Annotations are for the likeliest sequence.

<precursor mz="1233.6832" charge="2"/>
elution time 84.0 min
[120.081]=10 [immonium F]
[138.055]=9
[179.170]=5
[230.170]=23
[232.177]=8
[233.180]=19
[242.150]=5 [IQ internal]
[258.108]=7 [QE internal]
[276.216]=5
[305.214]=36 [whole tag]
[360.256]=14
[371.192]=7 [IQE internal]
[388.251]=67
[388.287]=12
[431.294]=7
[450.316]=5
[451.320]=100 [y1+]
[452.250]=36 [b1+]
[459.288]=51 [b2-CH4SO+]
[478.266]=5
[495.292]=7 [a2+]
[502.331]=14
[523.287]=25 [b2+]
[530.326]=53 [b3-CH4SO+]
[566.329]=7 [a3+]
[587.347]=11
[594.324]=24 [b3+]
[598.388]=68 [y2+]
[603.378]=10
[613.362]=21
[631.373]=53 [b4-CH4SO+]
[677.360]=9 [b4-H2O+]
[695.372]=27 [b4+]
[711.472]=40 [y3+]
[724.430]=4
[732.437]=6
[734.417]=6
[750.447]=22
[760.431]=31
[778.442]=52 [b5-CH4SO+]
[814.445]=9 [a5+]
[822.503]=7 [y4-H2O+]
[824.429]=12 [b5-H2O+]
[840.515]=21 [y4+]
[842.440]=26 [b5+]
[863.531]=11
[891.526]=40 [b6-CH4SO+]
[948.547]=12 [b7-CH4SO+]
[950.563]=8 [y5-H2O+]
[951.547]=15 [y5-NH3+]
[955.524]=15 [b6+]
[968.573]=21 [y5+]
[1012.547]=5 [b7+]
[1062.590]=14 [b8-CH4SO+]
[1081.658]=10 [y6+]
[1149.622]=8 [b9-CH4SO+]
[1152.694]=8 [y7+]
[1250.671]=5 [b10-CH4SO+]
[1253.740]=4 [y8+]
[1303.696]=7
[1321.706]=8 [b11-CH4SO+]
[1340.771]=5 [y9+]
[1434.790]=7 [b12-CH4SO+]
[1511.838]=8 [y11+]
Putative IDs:
* [TMTpro]-M[Oxidation]AATFIGNSTAIQELFK[TMTpro] [probable, 90%]
* [TMTpro]-MSATFIGNSTAIQELFK[TMTpro] [unlikely, 10%]
The fragments do not clearly separate these candidates.
Mods: a TMTpro tag on the N-terminus, oxidation on M1 and a TMTpro tag on K17; Monoisotopic mass: 2465.3485 Da; Error: +1.3 ppm; Share of listed intensity explained: 73%; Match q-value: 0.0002; Organism: Rattus norvegicus; Order not fixed by the main ion series: none

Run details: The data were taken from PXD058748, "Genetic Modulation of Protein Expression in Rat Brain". The sample was sourced from Rattus norvegicus. Conditions of this sample: material: whole brain. The protease here was trypsin. These are HCD spectra acquired on Orbitrap Fusion.